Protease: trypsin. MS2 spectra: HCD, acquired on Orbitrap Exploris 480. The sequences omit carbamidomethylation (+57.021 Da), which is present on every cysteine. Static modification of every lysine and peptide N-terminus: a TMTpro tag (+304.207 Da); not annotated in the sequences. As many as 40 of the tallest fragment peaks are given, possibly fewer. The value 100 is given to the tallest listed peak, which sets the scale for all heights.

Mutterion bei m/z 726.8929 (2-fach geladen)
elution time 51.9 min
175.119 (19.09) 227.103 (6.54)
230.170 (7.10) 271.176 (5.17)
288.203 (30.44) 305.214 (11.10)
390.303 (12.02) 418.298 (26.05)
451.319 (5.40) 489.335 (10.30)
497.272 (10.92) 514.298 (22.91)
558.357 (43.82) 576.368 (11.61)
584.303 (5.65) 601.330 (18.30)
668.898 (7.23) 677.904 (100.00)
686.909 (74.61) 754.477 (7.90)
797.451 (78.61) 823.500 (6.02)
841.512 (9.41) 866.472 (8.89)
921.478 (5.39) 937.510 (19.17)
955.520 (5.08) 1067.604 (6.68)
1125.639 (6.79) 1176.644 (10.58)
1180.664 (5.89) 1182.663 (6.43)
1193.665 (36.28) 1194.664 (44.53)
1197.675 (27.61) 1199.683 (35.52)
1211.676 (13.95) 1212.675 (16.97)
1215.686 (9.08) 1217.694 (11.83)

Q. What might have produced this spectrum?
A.
* LAS(+79.97)PVSPELR (99%)

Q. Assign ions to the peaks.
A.
y1: 175.119
internal PE: 227.103
y2-NH3: 271.176
y2: 288.203
intact tag: 305.214
a1: 390.303
b1: 418.298
b2: 489.335
y4-NH3: 497.272
y4: 514.298
b3-H3PO4: 558.357
y5-NH3: 584.303
y5: 601.330
precursor-H3PO4^2: 677.904
b5-H3PO4: 754.477
y7: 797.451
b6-H3PO4: 841.512
y8-H3PO4: 866.472
b6-H2O: 921.478
y9-H3PO4: 937.510
b8-H3PO4: 1067.604

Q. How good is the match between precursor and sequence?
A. Theoretical m/z 726.8928; mass error +0.2 ppm.

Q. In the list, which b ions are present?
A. b1 and b2.

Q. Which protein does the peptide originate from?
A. E3 ubiquitin-protein ligase UBR4 (UBR4, Q5T4S7), residues 176 to 185.